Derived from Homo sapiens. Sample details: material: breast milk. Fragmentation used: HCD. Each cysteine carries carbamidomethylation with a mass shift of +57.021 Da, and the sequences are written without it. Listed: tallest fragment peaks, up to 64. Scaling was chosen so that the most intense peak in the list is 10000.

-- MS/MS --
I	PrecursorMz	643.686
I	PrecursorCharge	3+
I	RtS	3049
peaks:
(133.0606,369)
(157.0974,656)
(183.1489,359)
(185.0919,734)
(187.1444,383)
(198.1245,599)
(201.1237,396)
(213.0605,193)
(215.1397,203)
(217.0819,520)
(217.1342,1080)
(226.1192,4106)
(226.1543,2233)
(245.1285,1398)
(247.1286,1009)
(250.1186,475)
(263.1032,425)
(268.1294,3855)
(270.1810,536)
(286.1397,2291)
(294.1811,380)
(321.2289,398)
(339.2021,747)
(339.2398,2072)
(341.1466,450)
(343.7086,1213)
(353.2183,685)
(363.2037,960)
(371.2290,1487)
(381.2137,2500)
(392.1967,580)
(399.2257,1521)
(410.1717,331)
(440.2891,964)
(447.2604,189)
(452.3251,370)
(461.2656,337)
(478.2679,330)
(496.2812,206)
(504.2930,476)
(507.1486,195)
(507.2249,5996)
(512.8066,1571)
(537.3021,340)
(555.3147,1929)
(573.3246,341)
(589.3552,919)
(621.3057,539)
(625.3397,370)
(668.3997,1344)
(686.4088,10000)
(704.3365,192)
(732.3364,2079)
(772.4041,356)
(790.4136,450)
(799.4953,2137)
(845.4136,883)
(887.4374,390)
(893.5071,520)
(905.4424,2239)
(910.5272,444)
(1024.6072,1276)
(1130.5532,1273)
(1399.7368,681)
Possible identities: {"SPTIPFFDPQIPKLTDL": "high, 99%"}
Calculated monoisotopic mass: 1928.0295 Da | Intensity explained: 88% | From protein: Beta-casein (CSN2, P05814) | Location: 120-136 | Precursor neutral mass: 1928.036 Da
What each peak is: a2 = 157.0974; b2 = 185.0919; int. TI-CO = 187.1444; int. PQ-CO = 198.1245; int. TI = 215.1397; int. TD = 217.0819; int. PF-CO = 217.1342; int. PQ = 226.1192; int. PK = 226.1543; int. PF = 245.1285; y2 = 247.1286; int. FD = 263.1032; b3-H2O = 268.1294; b3 = 286.1397; int. PQI = 339.2021; int. IPK = 339.2398; int. DPQ = 341.1466; y6++ = 343.7086; a4 = 371.2290; b4-H2O = 381.2137; int. PFF = 392.1967; b4 = 399.2257; int. FFD = 410.1717; int. PKLT = 440.2891; int. IPKL = 452.3251; y4 = 461.2656; b5-H2O = 478.2679; b5 = 496.2812; y9-NH3++ = 504.2930; int. PFFD = 507.2249; y9++ = 512.8066; int. PKLTD = 555.3147; y5 = 589.3552; b6-H2O = 625.3397; y6-H2O = 668.3997; y6 = 686.4088; int. PFFDPQ = 732.3364; b7-H2O = 772.4041; b7 = 790.4136; y7 = 799.4953; b8-H2O = 887.4374; b8 = 905.4424; y8-NH3 = 910.5272; y9 = 1024.6072; b10 = 1130.5532